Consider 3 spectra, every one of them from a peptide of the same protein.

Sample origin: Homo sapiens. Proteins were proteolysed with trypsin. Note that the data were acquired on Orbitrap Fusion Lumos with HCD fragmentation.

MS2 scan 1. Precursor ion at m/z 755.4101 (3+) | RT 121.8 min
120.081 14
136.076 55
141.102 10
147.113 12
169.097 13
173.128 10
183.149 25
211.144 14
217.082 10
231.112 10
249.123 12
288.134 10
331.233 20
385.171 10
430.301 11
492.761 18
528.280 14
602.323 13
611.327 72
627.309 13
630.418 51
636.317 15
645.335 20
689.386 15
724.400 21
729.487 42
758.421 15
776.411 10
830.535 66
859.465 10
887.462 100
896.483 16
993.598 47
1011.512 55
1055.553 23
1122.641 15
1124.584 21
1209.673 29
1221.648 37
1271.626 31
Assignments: imm(Y) at 136.076 | internal-PA-CO at 141.102 | y1 at 147.113 | internal-PA at 169.097 | internal-PL-CO at 183.149 | internal-PL at 211.144 | internal-SE at 217.082 | y3 at 331.233 | internal-Q(deam)PAS at 385.171 | y4 at 430.301 | b8²⁺ at 492.761 | b9²⁺ at 528.280 | b11-H2O²⁺ at 627.309 | y6 at 630.418 | b11²⁺ at 636.317 | b5 at 645.335 | y13²⁺ at 689.386 | internal-PLRN(deam)LQ(deam) at 724.400 | y7 at 729.487 | b6 at 758.421 | y8 at 830.535 | a7 at 859.465 | b7 at 887.462 | y9 at 993.598 | b9 at 1055.553 | y10 at 1122.641 | y11 at 1209.673 | b11 at 1271.626
Ranking:
1) YPLRN(deam)LQ(deam)PASEYTVSLVAIK (95%)

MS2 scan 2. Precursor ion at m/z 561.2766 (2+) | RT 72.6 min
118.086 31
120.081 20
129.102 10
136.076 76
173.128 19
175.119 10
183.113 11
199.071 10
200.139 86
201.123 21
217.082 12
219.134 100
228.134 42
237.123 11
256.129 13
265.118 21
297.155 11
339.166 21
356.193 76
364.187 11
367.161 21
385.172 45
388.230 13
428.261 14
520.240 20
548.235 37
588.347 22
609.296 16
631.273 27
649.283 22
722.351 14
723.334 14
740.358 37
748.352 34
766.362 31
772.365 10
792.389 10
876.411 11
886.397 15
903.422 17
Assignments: y1 at 118.086 | imm(Y) at 136.076 | internal-SE-H2O at 199.071 | a2 at 200.139 | y2-H2O at 201.123 | internal-SE at 217.082 | y2 at 219.134 | b2 at 228.134 | internal-YT-CO at 237.123 | internal-PAS at 256.129 | internal-YT at 265.118 | internal-QPA at 297.155 | b3-NH3 at 339.166 | b3 at 356.193 | y3-H2O at 364.187 | internal-PASE at 385.172 | internal-PASEY at 548.235 | internal-PASEYT at 649.283 | b7-H2O at 722.351 | b7-NH3 at 723.334 | b7 at 740.358 | y7-H2O at 748.352 | y7 at 766.362 | y8-H2O at 876.411 | b8-NH3 at 886.397 | b8 at 903.422
Ranking:
1) NLQPASEYTV (99%)

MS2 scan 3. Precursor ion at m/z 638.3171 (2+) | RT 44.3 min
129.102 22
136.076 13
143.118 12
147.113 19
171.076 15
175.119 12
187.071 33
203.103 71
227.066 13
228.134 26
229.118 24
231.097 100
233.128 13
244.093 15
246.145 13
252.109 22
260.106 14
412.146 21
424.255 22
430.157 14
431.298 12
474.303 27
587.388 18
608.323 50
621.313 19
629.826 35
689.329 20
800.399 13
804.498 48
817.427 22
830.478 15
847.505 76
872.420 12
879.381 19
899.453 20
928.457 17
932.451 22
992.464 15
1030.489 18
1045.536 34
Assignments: a2 at 203.103 | y2-H2O at 228.134 | y2-NH3 at 229.118 | b2 at 231.097 | y2 at 246.145 | y6 at 689.329 | y7-NH3 at 800.399 | y7 at 817.427 | b8 at 899.453 | y8 at 932.451 | b9 at 1030.489 | y9 at 1045.536
Ranking:
1) TEIDKPSQMQV (99%)

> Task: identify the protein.
Fibronectin (FN1, P02751).